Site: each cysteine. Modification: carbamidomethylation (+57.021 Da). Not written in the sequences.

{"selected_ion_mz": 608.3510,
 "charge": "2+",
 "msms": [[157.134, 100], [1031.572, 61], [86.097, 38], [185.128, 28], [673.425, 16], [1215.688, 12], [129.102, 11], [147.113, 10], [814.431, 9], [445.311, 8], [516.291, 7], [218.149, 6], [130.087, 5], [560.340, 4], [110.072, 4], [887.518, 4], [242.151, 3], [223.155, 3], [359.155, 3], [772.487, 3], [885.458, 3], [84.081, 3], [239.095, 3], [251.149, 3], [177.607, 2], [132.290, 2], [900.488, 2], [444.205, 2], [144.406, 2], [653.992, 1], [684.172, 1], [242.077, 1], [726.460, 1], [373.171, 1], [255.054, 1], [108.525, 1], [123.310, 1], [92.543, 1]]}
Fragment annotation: 157.134 a2; 1031.572 y10; 86.097 immonium L/I; 185.128 b2; 673.425 y6; 1215.688 prec; 129.102 y1-H2O; 147.113 y1; 445.311 y4; 516.291 y10++; 218.149 y2; 130.087 y1-NH3; 560.340 y5; 887.518 y8; 242.151 b3; 359.155 internal GSDV; 772.487 y7; 84.081 immonium K-NH3; 444.205 b5; 373.171 internal IGSD
Candidate sequences:
1. AIGSDVIDKVAK (confidence 0.99)
Mods: none | Formula: C53H94N14O18 | Mass error: +0.3 ppm | Explained intensity: 88% | Bonds covered: 9 of 11 | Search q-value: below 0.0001 | Protein: ORC1-type DNA replication protein (cdc6-1, A0A060HGN6) | Neutral mass: 1214.687 Da | Stretches of unproven order: A1-I2, K9-V10

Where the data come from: Organism: Nitrososphaera viennensis EN76. The peptides come from proteins digested with trypsin. Note that the instrument was Q Exactive Plus. Peaks come from MaxQuant's processed lists, in which most multiply charged fragments are given as 1+.